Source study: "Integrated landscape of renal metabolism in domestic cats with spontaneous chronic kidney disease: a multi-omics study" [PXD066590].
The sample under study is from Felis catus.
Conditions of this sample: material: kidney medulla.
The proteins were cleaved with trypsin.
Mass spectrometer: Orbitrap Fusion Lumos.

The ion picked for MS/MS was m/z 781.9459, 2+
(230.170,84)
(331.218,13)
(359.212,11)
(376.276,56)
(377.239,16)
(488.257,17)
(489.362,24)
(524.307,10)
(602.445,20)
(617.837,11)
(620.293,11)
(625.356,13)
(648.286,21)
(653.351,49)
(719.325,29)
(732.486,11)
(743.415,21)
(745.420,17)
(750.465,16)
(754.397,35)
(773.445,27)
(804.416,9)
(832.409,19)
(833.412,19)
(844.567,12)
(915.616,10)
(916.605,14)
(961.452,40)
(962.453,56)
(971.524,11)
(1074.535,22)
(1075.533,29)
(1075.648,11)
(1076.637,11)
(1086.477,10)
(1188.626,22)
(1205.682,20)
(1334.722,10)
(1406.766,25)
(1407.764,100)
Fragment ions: 376.276 y1 +K[TMT6plex]; 489.362 y2 +I; 602.445 y3 +I; 844.567 y5 +LE; 915.616 y6 +A; 1075.648 y7 +C[Carbamidomethyl]; 359.212 b1 +[TMT6plex]-E; 488.257 b2 +E; 648.286 b3 +C[Carbamidomethyl]; 719.325 b4 +A; 832.409 b5 +L; 961.452 b6 +E; 1074.535 b7 +I; 331.218 a1; 620.293 a3; 804.416 a5; 230.170 tag ion; 833.412 b5 M+1; 1075.533 b7 M+1
Top hit: [TMT6plex]-EEC[Carbamidomethyl]ALEIIK[TMT6plex] (confidence 99%)
Formula: C63[13C]8H121N13[15N]2O21S